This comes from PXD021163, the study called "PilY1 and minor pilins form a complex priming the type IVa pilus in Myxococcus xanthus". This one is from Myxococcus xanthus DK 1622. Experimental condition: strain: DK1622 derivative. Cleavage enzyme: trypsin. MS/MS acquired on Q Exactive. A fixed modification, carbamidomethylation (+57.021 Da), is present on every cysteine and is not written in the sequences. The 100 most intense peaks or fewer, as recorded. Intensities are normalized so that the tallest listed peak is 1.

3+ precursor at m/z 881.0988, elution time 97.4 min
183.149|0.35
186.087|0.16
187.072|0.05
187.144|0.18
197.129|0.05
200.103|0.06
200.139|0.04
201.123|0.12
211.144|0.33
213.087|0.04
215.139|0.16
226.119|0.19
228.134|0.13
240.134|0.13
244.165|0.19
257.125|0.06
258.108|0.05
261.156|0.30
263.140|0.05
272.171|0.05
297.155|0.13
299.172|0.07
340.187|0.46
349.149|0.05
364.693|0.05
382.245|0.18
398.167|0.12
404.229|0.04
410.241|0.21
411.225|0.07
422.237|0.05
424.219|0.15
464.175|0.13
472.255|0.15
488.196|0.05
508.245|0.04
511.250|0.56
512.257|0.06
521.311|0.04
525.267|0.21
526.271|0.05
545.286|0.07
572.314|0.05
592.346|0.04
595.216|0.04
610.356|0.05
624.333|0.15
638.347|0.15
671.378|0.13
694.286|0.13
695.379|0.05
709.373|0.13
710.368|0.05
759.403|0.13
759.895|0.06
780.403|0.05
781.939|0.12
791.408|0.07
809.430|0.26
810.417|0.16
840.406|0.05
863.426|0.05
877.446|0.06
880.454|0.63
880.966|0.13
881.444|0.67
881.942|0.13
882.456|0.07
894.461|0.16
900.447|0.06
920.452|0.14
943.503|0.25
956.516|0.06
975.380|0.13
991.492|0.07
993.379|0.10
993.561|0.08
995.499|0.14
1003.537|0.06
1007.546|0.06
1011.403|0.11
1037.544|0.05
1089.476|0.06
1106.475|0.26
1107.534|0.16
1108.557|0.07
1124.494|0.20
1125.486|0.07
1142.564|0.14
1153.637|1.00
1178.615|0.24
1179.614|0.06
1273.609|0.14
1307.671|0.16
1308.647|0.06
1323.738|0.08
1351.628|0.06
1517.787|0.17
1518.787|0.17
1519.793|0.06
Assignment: YGQDMVDTTIPLEANLANAISYNK
Confidence: high
Modifications: none; Molecular formula: C115H181N29O40S; Theoretical neutral mass: 2640.2741 Da; Intensity explained: 35%; Backbone bonds with an ion: 14 of 23; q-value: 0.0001; Neutral mass: 2640.275 Da; Residues the ladder does not order: Y1-Q3, D7-T9, P11-L12, A14-A17, N23-K24
What each peak is: 257.13 [internal-ANA], 261.16 [y2], 299.17 [internal-ANL], 340.19 [internal-PLE], 349.15 [b3], 411.23 [internal-PLEA], 424.22 [y3], 464.18 [b4], 511.25 [y4], 512.26 [y4 13C], 525.27 [internal-PLEAN], 526.27 [internal-PLEAN 13C], 545.29 [y10-H2O 2+], 595.22 [b5], 624.33 [y5], 638.35 [internal-PLEANL], 694.29 [b6], 695.38 [y6], 759.40 [y14 2+], 791.41 [y7-H2O], 809.43 [y7], 863.43 [y8-NH3], 993.38 [b9-H2O], 1011.40 [b9], 1106.48 [b10-H2O], 1124.49 [b10], 1178.62 [y11], 1179.61 [y11 13C], 1307.67 [y12], 1517.79 [y14], 1518.79 [y14 13C], 1519.79 [y14 13C2]